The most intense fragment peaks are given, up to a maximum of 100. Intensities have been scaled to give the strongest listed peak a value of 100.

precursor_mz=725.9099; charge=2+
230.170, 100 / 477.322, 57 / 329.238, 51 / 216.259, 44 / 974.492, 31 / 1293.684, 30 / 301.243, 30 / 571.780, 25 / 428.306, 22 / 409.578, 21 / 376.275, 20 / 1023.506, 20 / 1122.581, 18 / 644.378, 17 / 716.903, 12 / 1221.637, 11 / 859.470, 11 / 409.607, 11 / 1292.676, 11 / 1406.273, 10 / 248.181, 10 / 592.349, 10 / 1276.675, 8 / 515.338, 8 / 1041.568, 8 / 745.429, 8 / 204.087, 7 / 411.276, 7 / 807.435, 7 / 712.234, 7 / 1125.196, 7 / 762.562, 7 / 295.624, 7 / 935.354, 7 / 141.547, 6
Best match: (+229.16)-VVSETNDTK(+229.16) - 98%
Modifications: a TMT 6/10/11-plex tag on the N-terminus and a TMT 6/10/11-plex tag on K9
Formula: C56[13C]8H109N13[15N]2O22
Mass error: -1.9 ppm
Backbone bonds with an ion: 8 of 8
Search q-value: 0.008
From protein: Keratin, type I cytoskeletal 18 (KRT18, P05783)
Location: 418-426
Order not shown by the fragments: none
Labelled peaks: 376.275 [y1], 477.322 [y2], 592.349 [y3], 807.435 [y5], 1023.506 [y7], 1122.581 [y8], 329.238 [b1], 428.306 [b2], 515.338 [b3], 644.378 [b4], 745.429 [b5], 859.470 [b6], 974.492 [b7], 301.243 [a1], 716.903 [parent-H2O++], 230.170 [intact tag]

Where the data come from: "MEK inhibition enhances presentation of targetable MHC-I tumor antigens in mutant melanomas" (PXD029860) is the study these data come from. Species of origin: Homo sapiens. Enzyme used for proteolysis: trypsin. Which instrument and fragmentation? Orbitrap Exploris 480 and HCD.